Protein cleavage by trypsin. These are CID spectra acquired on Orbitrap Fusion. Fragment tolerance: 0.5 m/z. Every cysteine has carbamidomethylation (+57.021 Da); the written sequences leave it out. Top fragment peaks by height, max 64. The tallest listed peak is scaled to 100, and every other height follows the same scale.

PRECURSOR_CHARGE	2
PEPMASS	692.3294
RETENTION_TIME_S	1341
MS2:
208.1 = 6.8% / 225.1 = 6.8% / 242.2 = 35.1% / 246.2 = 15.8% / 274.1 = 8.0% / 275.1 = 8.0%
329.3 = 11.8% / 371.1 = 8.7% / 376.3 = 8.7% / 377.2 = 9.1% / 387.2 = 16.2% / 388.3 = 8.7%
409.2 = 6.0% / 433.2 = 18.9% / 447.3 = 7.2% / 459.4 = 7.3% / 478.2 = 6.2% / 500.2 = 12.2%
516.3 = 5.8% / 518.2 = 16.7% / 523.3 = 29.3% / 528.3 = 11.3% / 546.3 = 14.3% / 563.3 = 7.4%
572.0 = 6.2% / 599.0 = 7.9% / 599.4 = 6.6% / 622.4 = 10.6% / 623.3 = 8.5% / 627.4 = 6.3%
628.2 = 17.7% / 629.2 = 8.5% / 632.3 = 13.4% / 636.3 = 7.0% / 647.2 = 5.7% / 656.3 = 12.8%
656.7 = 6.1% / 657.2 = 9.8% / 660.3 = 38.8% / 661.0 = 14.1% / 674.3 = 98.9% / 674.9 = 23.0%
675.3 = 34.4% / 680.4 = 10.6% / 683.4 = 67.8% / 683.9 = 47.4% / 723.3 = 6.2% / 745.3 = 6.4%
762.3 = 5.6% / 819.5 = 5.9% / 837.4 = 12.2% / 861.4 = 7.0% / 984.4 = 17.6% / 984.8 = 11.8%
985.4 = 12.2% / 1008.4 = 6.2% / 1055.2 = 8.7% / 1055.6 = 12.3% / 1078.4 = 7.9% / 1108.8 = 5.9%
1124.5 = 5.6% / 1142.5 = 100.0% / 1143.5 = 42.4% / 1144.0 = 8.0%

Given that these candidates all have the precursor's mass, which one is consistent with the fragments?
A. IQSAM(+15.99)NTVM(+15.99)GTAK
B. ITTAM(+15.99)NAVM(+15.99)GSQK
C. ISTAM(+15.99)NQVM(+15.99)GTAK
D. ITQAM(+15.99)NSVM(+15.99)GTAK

Select A (IQSAM(+15.99)NTVM(+15.99)GTAK).

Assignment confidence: very strong
Annotated peaks: 376.3: y4; 523.3: y5; 622.4: y6; 723.3: y7; 837.4: y8; 984.4: y9; 1055.6: y10; 528.3: y10++; 1142.5: y11; 572.0: y11++; 242.2: b2; 329.3: b3; 762.3: b7; 861.4: b8; 1008.4: b9; 819.5: y8-H2O; 1124.5: y11-H2O; 225.1: b2-NH3; 745.3: b7-NH3; 683.4: p-H2O++; 1143.5: y11 M+1